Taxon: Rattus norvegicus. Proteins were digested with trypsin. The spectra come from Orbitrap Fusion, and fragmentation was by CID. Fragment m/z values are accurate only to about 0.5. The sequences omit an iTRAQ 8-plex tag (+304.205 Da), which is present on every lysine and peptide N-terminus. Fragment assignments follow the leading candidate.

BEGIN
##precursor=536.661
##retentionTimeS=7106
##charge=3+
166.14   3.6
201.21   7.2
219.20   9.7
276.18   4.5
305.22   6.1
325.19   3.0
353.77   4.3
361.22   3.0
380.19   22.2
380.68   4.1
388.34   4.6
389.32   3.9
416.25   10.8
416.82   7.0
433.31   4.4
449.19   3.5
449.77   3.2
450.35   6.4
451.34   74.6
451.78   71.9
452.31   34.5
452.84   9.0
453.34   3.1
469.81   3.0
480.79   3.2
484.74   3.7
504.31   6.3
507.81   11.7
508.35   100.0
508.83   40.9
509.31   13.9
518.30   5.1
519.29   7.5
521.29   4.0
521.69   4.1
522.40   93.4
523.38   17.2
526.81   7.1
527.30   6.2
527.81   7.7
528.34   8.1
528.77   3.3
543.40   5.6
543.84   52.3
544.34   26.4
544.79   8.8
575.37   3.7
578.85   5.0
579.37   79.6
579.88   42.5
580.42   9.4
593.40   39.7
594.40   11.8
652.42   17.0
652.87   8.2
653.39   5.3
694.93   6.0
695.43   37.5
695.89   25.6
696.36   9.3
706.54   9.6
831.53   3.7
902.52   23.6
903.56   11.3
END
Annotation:
- 353.77: y4²⁺
- 416.25: b6²⁺
- 433.31: y1-H2O
- 451.34: y1
- 451.78: b7²⁺
- 508.35: b8²⁺
- 519.29: a2
- 522.40: y2
- 523.38: y2 isotope
- 543.84: b9²⁺
- 575.37: y3-H2O
- 579.37: b10²⁺
- 593.40: y3
- 594.40: y3 isotope
- 706.54: y4
- 831.53: b6
- 902.52: b7
- 903.56: b7 isotope
Assignment: LEAAAAALAAK
Confidence: almost certain
Formula: C58[13C]14H126N18[15N]2O20
Monoisotopic mass: 1606.9868 Da
Backbone bonds with an ion: 5 of 10
Precursor neutral mass: 1606.961 Da
Order taken from the database: L1-A6